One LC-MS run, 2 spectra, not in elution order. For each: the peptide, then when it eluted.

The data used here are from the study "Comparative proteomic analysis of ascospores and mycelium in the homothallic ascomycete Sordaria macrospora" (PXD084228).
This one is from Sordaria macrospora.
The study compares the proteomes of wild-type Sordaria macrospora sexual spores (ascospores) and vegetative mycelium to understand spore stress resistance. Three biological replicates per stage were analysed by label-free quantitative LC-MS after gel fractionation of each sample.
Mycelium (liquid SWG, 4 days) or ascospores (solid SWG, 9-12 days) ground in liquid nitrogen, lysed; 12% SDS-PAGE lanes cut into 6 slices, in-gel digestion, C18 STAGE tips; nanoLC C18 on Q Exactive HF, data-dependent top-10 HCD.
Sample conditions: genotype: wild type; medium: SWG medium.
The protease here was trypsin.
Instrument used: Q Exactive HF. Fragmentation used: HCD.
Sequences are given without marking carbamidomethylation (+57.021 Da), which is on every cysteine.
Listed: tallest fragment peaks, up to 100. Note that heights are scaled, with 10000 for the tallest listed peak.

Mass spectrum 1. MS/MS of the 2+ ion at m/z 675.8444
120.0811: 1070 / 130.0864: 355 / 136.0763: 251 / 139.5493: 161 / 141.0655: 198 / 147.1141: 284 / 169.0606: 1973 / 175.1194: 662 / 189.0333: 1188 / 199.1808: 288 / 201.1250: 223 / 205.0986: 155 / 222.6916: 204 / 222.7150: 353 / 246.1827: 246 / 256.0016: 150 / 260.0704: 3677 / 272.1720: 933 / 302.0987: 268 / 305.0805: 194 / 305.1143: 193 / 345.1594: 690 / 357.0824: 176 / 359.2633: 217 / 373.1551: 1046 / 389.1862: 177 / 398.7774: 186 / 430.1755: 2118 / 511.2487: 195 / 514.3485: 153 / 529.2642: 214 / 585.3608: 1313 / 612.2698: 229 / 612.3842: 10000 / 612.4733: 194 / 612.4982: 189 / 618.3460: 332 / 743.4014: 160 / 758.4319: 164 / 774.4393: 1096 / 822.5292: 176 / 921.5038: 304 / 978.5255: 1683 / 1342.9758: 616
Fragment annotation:
y1 +K: 147.1141
y2 +V: 246.1827
y3 +L: 359.2633
y6 +GSD: 618.3460
y8 +VG: 774.4393
y9 +F: 921.5038
y10 +G: 978.5255
b1 +[Formyl]-C: 189.0333
b2 +A: 260.0704
b3 +I: 373.1551
b4 +G: 430.1755
y1-NH3: 130.0864
a3: 345.1594
internal GF: 205.0986
imm F: 120.0811
Hits: {"[Formyl]-CAIGFVGGSDLVK": "90%"}
RT (min): 66.1

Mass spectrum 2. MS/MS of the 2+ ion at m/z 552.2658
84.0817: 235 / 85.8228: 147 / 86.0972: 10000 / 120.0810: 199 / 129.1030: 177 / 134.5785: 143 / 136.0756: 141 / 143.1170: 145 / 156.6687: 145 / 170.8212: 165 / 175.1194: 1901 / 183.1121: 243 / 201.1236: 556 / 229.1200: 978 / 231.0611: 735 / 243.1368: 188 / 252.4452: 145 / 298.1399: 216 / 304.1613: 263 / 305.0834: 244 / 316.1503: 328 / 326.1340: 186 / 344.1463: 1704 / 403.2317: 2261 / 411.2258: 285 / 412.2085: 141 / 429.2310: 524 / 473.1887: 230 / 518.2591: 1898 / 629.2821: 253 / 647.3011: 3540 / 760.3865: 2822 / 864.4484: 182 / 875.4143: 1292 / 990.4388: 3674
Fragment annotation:
y1 +R: 175.1194
y2 +E: 304.1613
y3 +V: 403.2317
y4 +D: 518.2591
y5 +E: 647.3011
y6 +I: 760.3865
y7 +D: 875.4143
y8 +N[Deamidated]: 990.4388
b2 +LN[Deamidated]: 229.1200
b3 +D: 344.1463
b3-H2O: 326.1340
a2: 201.1236
a3: 316.1503
internal N[Deamidated]D: 231.0611
internal IE: 243.1368
internal N[Deamidated]DIE: 473.1887
imm L/I: 86.0972
Hits: {"LN[Deamidated]DIEDVER": "99%"}
RT (min): 25.0